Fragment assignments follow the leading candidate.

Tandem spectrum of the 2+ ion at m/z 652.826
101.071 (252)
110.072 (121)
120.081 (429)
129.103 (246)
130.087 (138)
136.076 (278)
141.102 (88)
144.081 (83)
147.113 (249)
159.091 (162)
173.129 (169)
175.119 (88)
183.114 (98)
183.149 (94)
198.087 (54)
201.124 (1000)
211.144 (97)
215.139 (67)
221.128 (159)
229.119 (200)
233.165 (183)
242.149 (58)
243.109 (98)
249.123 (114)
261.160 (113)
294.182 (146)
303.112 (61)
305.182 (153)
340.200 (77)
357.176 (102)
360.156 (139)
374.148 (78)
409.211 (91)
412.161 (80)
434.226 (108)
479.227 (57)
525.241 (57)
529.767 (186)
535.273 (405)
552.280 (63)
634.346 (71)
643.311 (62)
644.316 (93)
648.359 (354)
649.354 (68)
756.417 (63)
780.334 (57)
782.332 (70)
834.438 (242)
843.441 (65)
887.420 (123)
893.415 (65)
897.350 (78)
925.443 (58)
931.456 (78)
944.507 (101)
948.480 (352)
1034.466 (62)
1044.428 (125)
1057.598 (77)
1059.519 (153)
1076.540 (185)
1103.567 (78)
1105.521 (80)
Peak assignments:
- 101.071: imm(Q)
- 129.103: y1-H2O
- 130.087: y1-NH3
- 147.113: y1
- 159.091: imm(W)
- 201.124: a2
- 215.139: int(LT)
- 229.119: b2
- 242.149: int(IQ)
- 243.109: int(QN)
- 305.182: y3
- 357.176: b3
- 409.211: y7-NH3^2
- 434.226: y4
- 529.767: y9-H2O^2
- 535.273: y5
- 644.316: parent-NH3^2
- 648.359: y6
- 834.438: y7
- 931.456: y8-NH3
- 948.480: y8
- 1059.519: y9-NH3
- 1076.540: y9
Plausible peptides:
1. DIQNWLTESAK (99%)
Modified residues: none; Formula: C57H89N15O20; Monoisotopic mass: 1303.6408 Da; Share of listed intensity explained: 54%; Cleavages seen: 8 of 10; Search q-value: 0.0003; Source protein: DNA-directed RNA polymerase (POLRMT, E1BZ13)

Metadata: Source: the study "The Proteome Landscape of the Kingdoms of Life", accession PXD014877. Sample details: organism: Gallus gallus; fraction: high-pH fraction 7. The enzyme used for digestion was trypsin. MS instrument: Q Exactive | fragmentation: HCD.